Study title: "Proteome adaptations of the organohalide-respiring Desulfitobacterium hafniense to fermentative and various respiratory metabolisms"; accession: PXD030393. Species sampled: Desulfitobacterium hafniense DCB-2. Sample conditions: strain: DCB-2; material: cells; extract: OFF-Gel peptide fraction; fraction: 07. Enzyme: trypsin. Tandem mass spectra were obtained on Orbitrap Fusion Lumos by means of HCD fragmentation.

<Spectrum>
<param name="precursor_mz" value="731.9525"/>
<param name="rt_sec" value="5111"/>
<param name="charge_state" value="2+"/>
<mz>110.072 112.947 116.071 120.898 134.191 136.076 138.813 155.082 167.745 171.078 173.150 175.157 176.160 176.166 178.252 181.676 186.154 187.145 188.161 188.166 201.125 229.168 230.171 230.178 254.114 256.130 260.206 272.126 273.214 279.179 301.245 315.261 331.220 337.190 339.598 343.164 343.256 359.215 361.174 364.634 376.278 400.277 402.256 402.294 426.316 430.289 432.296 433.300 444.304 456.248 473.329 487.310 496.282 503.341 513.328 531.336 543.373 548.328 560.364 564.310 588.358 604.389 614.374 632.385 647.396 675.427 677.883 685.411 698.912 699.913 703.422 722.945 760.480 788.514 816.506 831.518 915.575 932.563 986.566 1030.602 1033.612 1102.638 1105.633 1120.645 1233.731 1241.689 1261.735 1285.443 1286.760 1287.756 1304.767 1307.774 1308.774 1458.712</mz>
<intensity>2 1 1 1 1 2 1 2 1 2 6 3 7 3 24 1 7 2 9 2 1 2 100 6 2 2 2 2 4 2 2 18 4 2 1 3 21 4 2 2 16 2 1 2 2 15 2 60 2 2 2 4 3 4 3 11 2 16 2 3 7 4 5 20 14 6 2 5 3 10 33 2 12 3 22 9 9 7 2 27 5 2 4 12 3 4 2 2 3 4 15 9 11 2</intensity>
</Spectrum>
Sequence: [TMT6plex]-LSTTALVDGK[TMT6plex]
Confidence: 99%
Modified residues: a TMT 6/10/11-plex tag on the N-terminus and a TMT 6/10/11-plex tag on K10
Chemical formula: C59[13C]8H117N13[15N]2O20
Precursor error: +6.6 ppm
Matched intensity: 67%
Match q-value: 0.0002
Residues whose order the peaks leave open: none
Peak annotations: {"intact tag": 230.171, "int VDG": 272.126, "a1": 315.261, "b1": 343.256, "int STTA": 361.174, "y1": 376.278, "a2": 402.294, "b2": 430.289, "y2": 433.300, "a3": 503.341, "b3-H2O": 513.328, "b3": 531.336, "y3": 548.328, "a4": 604.389, "b4-H2O": 614.374, "b4": 632.385, "y4": 647.396, "a5": 675.427, "b5-H2O": 685.411, "b5": 703.422, "prec-H2O²⁺": 722.945, "y5": 760.480, "a6": 788.514, "b6": 816.506, "y6": 831.518, "b7": 915.575, "y7": 932.563, "b8": 1030.602, "y8": 1033.612, "y9-H2O": 1102.638, "y9": 1120.645}